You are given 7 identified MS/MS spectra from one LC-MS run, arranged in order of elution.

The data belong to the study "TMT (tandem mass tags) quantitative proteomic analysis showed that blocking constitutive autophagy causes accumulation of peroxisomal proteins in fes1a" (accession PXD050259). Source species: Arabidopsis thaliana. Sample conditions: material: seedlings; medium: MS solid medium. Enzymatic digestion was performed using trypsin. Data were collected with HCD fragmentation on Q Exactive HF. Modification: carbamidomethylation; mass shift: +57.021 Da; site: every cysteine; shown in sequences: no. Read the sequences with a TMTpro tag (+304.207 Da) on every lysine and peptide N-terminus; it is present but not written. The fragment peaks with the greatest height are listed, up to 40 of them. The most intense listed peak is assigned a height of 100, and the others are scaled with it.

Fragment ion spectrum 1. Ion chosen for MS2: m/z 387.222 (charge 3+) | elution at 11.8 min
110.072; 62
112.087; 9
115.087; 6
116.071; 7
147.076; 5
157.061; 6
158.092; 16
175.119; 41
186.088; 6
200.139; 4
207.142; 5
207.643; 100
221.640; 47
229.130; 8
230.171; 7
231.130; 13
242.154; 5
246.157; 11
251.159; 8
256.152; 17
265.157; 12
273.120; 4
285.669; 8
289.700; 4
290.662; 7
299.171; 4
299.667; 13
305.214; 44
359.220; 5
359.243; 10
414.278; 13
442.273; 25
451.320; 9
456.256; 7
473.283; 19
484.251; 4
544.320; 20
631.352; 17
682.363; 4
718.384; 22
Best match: HSSANLAR - 99%
Modifications: only the fixed ones
Observed mass: 1158.644 Da
Fragment matches: immonium H = 110.07; immonium R-NH3 = 112.09; y1-NH3 = 158.09; y1 = 175.12; internal AN = 186.09; b1^2+ = 221.64; y2-NH3 = 229.13; y2 = 246.16; b2-H2O^2+ = 256.15; b2^2+ = 265.16; internal SAN = 273.12; internal ANL = 299.17; b3-H2O^2+ = 299.67; intact tag = 305.21; y3 = 359.24; a1 = 414.28; b1 = 442.27; y4-NH3 = 456.26; y4 = 473.28; y5 = 544.32; y6 = 631.35; y7 = 718.38

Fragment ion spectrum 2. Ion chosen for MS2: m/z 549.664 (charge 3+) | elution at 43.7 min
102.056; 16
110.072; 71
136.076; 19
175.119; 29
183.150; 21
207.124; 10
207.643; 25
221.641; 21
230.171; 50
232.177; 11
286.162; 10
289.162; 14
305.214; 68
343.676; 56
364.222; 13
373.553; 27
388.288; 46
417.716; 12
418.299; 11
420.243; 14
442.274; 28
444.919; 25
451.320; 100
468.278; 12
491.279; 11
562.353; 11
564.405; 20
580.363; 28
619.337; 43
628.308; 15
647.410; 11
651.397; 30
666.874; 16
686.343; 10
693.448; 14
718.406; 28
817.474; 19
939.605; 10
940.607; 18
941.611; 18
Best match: DAQVVHELK - 99%
Modifications: only the fixed ones
Observed mass: 1645.970 Da
Fragment matches: immonium E = 102.06; immonium H = 110.07; intact tag = 305.21; b1 = 420.24; y1 = 451.32; b2 = 491.28; y2 = 564.41; b3 = 619.34; y3 = 693.45; b4 = 718.41; b5 = 817.47

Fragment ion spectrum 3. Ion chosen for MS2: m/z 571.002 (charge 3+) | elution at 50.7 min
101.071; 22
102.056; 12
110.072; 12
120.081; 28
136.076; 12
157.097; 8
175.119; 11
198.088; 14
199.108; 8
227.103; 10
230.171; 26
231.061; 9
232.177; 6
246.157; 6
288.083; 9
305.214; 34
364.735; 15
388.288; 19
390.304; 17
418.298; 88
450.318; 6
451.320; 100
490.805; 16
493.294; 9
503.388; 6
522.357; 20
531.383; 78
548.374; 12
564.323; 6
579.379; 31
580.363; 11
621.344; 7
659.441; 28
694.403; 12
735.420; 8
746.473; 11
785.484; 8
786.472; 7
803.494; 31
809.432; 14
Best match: LIQSGVDDGAK - 99%
Modifications: only the fixed ones
Observed mass: 1709.984 Da
Fragment matches: immonium Q = 101.07; internal GV = 157.10; internal DD = 231.06; internal DDG = 288.08; intact tag = 305.21; a1 = 390.30; b1 = 418.30; y1 = 451.32; a2 = 503.39; y2 = 522.36; b2 = 531.38; y3 = 579.38; b3 = 659.44; y4 = 694.40; b4 = 746.47; b5-H2O = 785.48; b5-NH3 = 786.47; b5 = 803.49; y5 = 809.43

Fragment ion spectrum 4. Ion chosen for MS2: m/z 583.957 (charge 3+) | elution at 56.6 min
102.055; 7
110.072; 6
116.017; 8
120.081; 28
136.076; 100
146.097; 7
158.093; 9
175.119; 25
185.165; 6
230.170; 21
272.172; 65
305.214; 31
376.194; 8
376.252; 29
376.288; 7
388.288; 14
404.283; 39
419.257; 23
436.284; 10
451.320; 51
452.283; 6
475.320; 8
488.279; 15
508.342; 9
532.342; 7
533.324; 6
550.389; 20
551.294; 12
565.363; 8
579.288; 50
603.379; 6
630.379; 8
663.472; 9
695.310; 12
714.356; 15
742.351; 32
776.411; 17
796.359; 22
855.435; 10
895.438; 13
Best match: NCYIVTDGFSGGR - 99%
Modifications: only the fixed ones
Observed mass: 1748.849 Da
Fragment matches: immonium F = 120.08; immonium Y = 136.08; y1-NH3 = 158.09; y1 = 175.12; intact tag = 305.21; y4 = 376.19; b1 = 419.26; a2 = 551.29; b2 = 579.29; y7 = 695.31; a3 = 714.36; b3 = 742.35; y8 = 796.36; b4 = 855.44

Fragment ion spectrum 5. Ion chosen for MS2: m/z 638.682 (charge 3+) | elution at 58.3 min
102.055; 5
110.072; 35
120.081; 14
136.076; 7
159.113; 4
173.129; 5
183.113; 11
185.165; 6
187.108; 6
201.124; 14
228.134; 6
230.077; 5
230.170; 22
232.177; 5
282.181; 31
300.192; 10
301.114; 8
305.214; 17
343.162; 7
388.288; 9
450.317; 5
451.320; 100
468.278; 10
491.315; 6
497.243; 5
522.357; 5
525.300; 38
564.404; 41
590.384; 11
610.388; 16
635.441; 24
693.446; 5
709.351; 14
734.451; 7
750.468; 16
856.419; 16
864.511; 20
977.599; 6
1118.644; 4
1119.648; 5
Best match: GMSEFHEVELK - 99%
Modifications: only the fixed ones
Taxon: Arabidopsis thaliana
Observed mass: 1913.024 Da
Fragment matches: immonium E = 102.06; immonium H = 110.07; immonium F = 120.08; intact tag = 305.21; y1 = 451.32; b6^2+ = 497.24; y2 = 564.40; y3 = 693.45; b4 = 709.35; b5 = 856.42

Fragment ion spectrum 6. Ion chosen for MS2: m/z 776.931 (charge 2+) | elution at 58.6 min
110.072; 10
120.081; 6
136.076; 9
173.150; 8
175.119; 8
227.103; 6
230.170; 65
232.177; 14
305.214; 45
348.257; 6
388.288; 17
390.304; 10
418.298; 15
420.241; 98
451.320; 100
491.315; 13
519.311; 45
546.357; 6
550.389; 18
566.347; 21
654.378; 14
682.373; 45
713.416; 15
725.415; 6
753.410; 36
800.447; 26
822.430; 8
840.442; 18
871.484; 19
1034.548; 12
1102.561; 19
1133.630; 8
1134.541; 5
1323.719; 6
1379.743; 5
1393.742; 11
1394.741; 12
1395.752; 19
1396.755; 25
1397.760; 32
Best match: DVYASFDK - 99%
Modifications: only the fixed ones
Observed mass: 1551.847 Da
Fragment matches: immonium F = 120.08; immonium Y = 136.08; intact tag = 305.21; b1 = 420.24; y1 = 451.32; a2 = 491.32; b2 = 519.31; y2 = 566.35; a3 = 654.38; b3 = 682.37; y3 = 713.42; a4 = 725.42; b4 = 753.41; y4 = 800.45; b5-H2O = 822.43; b5 = 840.44; y5 = 871.48; y6 = 1034.55

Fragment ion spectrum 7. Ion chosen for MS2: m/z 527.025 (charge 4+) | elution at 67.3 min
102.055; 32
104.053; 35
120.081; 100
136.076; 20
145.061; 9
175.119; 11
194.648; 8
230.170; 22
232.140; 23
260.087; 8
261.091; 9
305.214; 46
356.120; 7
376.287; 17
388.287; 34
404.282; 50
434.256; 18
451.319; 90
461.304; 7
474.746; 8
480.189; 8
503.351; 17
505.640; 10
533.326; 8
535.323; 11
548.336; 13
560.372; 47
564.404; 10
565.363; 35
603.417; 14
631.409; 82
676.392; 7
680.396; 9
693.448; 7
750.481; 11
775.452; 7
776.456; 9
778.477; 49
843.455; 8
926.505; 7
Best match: VVGAFMEGGSGDENK - 99%
Modifications: only the fixed ones
Observed mass: 2104.071 Da
Fragment matches: immonium E = 102.06; immonium M = 104.05; immonium F = 120.08; internal GS = 145.06; internal SGD = 260.09; internal ME = 261.09; intact tag = 305.21; a1 = 376.29; b1 = 404.28; y1 = 451.32; b2 = 503.35; y2-NH3 = 548.34; b3 = 560.37; y2 = 565.36; a4 = 603.42; b4 = 631.41; y3-H2O = 676.39; a5 = 750.48; b5 = 778.48